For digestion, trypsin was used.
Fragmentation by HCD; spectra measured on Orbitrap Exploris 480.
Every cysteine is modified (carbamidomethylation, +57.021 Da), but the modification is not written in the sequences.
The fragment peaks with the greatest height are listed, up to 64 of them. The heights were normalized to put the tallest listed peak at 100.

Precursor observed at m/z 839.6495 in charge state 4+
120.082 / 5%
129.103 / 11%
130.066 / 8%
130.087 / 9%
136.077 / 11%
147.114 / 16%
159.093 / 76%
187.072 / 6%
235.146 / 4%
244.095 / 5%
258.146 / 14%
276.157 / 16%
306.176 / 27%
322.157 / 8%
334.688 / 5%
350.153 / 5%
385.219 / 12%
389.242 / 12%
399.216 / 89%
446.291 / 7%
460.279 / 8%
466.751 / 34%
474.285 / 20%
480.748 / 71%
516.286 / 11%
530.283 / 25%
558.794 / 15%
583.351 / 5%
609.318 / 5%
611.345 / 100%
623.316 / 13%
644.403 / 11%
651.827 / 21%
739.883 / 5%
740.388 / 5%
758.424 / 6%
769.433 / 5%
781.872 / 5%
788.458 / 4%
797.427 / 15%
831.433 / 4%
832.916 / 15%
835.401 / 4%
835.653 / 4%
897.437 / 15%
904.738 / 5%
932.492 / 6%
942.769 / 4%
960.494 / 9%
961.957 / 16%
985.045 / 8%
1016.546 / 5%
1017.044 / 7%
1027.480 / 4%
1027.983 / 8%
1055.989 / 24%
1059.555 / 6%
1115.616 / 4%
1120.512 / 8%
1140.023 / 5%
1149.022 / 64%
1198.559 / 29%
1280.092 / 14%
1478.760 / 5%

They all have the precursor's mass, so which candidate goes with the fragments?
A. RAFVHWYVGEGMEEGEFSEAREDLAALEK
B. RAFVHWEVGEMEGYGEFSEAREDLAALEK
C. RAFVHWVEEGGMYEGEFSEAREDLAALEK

(A)

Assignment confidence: secure
Peaks accounted for:
y1	147.114
y2	276.157
y3	389.242
y4	460.279
y6	644.403
y10	1115.616
y13	1478.760
y13++	739.883
y15++	832.916
y16++	897.437
y17++	961.957
y18++	1027.480
y19++	1055.989
y20++	1120.512
y21++	1149.022
y22++	1198.559
y23++	1280.092
b4	474.285
b5	611.345
b5++	306.176
b6	797.427
b6++	399.216
b7	960.494
b7++	480.748
b8	1059.555
b8++	530.283
b9++	558.794
b10++	623.316
b11++	651.827
b13++	781.872
b23+++	904.738
y1-H2O	129.103
y1-NH3	130.087
y2-H2O	258.146
y21-H2O++	1140.023
a4	446.291
a5	583.351
a6	769.433
a7	932.492
precursor-NH3++++	835.401
int. GE	187.072
int. GEG	244.095
int. WY-CO	322.157
int. WY	350.153
immonium F	120.082
immonium Y	136.077
immonium W	159.093
y13++ isotope	740.388
precursor-NH3++++ isotope	835.653
y18++ isotope	1027.983